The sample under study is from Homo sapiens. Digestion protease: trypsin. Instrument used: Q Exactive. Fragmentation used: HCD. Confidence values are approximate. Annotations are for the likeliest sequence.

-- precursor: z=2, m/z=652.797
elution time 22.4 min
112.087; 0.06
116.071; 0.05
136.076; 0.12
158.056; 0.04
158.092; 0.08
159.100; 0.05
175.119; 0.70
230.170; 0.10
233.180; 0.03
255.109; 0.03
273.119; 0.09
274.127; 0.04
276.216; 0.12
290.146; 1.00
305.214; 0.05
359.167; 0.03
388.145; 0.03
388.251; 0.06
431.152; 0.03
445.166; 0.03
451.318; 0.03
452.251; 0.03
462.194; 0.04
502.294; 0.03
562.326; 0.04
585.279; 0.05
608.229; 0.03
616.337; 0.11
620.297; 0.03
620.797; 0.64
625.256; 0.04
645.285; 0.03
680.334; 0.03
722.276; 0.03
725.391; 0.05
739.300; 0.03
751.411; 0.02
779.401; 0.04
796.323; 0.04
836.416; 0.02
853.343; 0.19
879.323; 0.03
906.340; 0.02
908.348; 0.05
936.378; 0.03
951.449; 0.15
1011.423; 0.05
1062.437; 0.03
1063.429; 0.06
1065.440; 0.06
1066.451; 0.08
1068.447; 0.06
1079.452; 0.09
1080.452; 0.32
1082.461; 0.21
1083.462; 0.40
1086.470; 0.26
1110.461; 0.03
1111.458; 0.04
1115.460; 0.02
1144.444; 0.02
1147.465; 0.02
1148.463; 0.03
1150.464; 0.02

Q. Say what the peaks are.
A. y2 = 290.146, y1 = 175.119, p-CH4SO++ = 620.797, y8 = 853.343, b7-CH4SO = 951.449, immonium Y = 136.076, b4-CH4SO = 616.337, y2-NH3 = 273.119, y1-NH3 = 158.092, immonium R-NH3 = 112.087, cleaved tag = 305.214, y5 = 625.256, y4 = 462.194, y7 = 796.323, b5-CH4SO = 779.401, y6-NH3 = 722.276, b4 = 680.334, b1 = 452.251, b3-CH4SO = 502.294, y3-NH3 = 388.145, y4-NH3 = 445.166, y5-NH3 = 608.229, y6 = 739.300, b6-CH4SO = 836.416

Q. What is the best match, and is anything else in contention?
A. [+304.2071]-M[+15.9949]GGNYGDDR 0.99

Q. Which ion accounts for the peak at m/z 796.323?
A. m/z 796.323 represents y7, namely the last 7 residues (GNYGDDR), charge 1+.

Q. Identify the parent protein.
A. RNA-binding protein FUS (FUS, P35637), residues 464 to 472.